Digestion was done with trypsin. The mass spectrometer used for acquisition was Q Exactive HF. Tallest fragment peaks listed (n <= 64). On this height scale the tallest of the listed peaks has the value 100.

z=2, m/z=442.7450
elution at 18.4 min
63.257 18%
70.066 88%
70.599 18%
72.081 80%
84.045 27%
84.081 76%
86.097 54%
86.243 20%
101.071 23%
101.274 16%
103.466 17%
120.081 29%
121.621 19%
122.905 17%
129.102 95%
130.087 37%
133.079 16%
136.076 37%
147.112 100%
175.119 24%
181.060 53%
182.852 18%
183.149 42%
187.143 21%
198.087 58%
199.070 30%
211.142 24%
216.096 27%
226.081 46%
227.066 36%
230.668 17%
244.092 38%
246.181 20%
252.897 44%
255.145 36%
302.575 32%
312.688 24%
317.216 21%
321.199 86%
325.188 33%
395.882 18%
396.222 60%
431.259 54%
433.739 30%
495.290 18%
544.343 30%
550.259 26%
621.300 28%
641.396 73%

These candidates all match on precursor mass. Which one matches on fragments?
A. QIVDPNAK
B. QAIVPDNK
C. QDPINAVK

C
Matched ions (b and y): 1 for A, 1 for B and 8 for C.

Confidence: 99%
Ions assigned:
147.11  y1
129.10  y1-H2O
70.07  Imm-P
321.20  y6^2+
72.08  Imm-V
84.08  Imm-K-NH3
641.40  y6
396.22  internal-PINA
431.26  y4
86.10  Imm-L/I
226.08  b2-H2O
183.15  internal-PI-CO
244.09  b2
130.09  y1-NH3
227.07  b2-NH3
325.19  internal-PIN
433.74  parent-H2O^2+
544.34  y5
621.30  b6-H2O
84.05  Imm-Q-NH3
216.10  a2
550.26  b5-H2O
312.69  y6-NH3^2+
211.14  internal-PI
101.07  a1
317.22  y3
246.18  y2
495.29  internal-PINAV